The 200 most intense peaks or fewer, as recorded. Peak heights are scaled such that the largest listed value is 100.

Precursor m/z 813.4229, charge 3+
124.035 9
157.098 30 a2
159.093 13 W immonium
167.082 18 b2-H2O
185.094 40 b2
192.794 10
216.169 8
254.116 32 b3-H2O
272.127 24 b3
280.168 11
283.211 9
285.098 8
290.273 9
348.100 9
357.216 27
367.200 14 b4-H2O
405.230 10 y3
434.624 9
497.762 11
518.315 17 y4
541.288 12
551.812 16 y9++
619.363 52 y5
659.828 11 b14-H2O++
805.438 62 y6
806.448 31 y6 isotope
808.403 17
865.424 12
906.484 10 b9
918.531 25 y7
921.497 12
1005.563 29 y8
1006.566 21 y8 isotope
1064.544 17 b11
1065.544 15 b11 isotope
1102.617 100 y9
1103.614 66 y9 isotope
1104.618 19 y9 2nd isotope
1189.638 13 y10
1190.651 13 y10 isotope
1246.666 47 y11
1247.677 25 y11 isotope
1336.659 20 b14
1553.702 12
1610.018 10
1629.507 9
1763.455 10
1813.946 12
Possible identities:
* SPSLPIHSSSAQGSPSLWTIVMR [0.99]
Modified residues: none; Chemical formula: C107H172N30O33S; Calculated monoisotopic mass: 2437.2424 Da; Intensity explained: 78%; Cleavages seen: 13 of 22; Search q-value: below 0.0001; Source protein: Rho guanine nucleotide exchange factor 7 isoform X2 (LOC113501504, A0A7E5WCM9); Residues: 571-593; Species: Trichoplusia ni; Order not fixed by the main ion series: S1-P2, L4-S9, S10-A11, V21-R23

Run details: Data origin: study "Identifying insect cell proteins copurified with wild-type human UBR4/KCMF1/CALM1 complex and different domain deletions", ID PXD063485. Material from Trichoplusia ni was analysed. Sample details: strain: High Five cells; material: purified recombinant human UBR4/KCMF1/CALM1 complex with copurified insect proteins; extract: HisTrap affinity and size-exclusion purification. Enzymatic digestion was performed using trypsin. MS instrument: Orbitrap Exploris 480 | fragmentation: HCD.